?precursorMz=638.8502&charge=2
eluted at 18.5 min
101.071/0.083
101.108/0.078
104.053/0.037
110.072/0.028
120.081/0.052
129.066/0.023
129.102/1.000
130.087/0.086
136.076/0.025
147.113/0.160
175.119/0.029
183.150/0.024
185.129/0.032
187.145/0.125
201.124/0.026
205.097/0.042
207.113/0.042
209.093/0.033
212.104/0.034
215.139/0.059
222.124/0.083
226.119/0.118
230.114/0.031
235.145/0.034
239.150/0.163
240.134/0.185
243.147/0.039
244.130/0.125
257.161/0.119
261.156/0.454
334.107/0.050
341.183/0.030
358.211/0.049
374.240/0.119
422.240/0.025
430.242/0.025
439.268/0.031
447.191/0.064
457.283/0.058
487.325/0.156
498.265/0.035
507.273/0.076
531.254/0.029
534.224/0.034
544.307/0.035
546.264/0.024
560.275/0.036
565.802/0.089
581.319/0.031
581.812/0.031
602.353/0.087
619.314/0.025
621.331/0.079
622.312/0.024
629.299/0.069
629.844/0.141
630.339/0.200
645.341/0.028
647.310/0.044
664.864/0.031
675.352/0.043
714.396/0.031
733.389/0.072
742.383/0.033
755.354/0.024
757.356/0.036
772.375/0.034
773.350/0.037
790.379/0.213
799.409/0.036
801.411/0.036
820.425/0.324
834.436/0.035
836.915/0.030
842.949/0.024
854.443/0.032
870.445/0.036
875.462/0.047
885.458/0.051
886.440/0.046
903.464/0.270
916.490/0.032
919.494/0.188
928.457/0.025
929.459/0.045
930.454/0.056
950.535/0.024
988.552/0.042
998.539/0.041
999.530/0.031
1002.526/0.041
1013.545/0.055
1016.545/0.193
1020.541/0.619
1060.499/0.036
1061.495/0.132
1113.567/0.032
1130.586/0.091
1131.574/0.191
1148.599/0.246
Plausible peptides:
1. KQTVSMDLINK [confident, 99%]
Modifications: none; Chemical formula: C54H97N15O18S; Monoisotopic mass: 1275.6857 Da; Precursor mass error: +0.1 ppm; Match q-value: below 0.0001; Organism: Methanococcus maripaludis; Precursor neutral mass: 1275.686 Da
Explained peaks: y1 at 147.113; y2 at 261.156; y3 at 374.240; y4 at 487.325; y5 at 602.353; y6 at 733.389; y7 at 820.425; y8 at 919.494; y9 at 1020.541; y10 at 1148.599; b2 at 257.161; b3 at 358.211; b4 at 457.283; b5 at 544.307; b6 at 675.352; b7 at 790.379; b8 at 903.464; b9 at 1016.545; b10 at 1130.586; b10++ at 565.802; y1-H2O at 129.102; y1-NH3 at 130.087; y2-H2O at 243.147; y2-NH3 at 244.130; y9-H2O at 1002.526; y10-NH3 at 1131.574; b2-H2O at 239.150; b2-NH3 at 240.134; b3-NH3 at 341.183; b4-H2O at 439.268; b7-H2O at 772.375; b7-NH3 at 773.350; b8-H2O at 885.458; b8-NH3 at 886.440; b9-H2O at 998.539; b9-NH3 at 999.530; b10-NH3 at 1113.567; a1 at 101.108; a8 at 875.462; a9 at 988.552; prec-H2O++ at 629.844; prec-NH3++ at 630.339; TV internal at 201.124; QT-H2O internal at 212.104; QT internal at 230.114; SMD internal at 334.107; SMDL internal at 447.191; immonium Q at 101.071; immonium M at 104.053

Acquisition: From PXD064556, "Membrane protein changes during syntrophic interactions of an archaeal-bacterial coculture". Organisms in this study: Nitratidesulfovibrio vulgaris str. Hildenborough and Methanococcus maripaludis S2. The sample: treatment: monoculture; material: whole cells; medium: CCMA medium, anaerobic, 37 °C; time: stationary phase. The peptides result from digestion with trypsin. The fragmentation method was HCD, and the measurements were made on Orbitrap Exploris 480.